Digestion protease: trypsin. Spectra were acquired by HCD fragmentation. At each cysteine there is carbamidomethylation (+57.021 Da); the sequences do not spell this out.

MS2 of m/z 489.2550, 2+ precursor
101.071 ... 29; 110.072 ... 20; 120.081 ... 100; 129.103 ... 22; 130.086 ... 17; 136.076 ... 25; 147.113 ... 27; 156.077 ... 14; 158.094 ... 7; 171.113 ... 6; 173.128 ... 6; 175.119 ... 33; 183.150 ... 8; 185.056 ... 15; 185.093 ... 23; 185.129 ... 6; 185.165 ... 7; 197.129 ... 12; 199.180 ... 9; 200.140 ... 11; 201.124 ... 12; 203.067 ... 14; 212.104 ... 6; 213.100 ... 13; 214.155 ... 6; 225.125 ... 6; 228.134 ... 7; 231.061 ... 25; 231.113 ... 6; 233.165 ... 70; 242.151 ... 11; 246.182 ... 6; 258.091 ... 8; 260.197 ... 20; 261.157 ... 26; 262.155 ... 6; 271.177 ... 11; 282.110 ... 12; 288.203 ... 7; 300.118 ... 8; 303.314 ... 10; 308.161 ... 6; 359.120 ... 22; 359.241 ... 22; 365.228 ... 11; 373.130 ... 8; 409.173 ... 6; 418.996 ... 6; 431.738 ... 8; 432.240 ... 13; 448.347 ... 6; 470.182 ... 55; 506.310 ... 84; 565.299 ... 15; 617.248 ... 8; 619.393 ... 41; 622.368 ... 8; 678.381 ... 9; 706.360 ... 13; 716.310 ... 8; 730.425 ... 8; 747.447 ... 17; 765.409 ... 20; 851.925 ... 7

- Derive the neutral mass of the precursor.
  976.495 Da, from (m/z − 1.00728) × 2.

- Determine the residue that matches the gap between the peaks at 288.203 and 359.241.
  Peak-to-peak difference 71.038; matches alanine (A), residue mass 71.037.

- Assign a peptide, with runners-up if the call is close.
  DDQIFALR
Assignment confidence: 99%
Could also be: none close

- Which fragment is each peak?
  101.071 imm(Q), 120.081 imm(F), 158.094 y1-NH3, 175.119 y1, 203.067 a2, 231.061 b2, 271.177 y2-NH3, 288.203 y2, 359.120 b3, 359.241 y3, 431.738 y7^2, 506.310 y4, 619.393 y5, 730.425 y6-NH3, 747.447 y6

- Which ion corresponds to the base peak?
  m/z 120.081 = imm(F); the immonium ion of phenylalanine.

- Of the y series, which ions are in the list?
  y1, y2, y3, y4, y5, y6 and y7.

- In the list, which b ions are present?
  b2 and b3.

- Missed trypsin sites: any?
  It has none.